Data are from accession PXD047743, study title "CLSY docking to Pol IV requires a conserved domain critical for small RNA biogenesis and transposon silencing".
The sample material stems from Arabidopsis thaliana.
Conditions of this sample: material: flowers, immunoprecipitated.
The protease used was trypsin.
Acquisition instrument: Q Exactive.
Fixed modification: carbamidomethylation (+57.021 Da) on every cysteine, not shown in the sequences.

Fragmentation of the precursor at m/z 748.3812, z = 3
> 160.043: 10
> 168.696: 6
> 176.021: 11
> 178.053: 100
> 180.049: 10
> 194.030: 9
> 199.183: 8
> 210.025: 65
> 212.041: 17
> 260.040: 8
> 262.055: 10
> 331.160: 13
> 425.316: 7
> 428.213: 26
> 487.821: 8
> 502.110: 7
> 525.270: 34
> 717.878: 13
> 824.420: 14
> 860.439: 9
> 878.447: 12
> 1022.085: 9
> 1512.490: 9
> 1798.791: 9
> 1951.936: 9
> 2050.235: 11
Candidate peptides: {"LIHDAEQAKPSTAAVDAPPPTN": 0.60, "another sequence or form": 0.40}
Precursor neutral mass: 2242.122 Da
Assigned peaks: 199.183 -> a2 | 331.160 -> y3 | 428.213 -> y4 | 525.270 -> y5 | 824.420 -> b16++ | 878.447 -> b8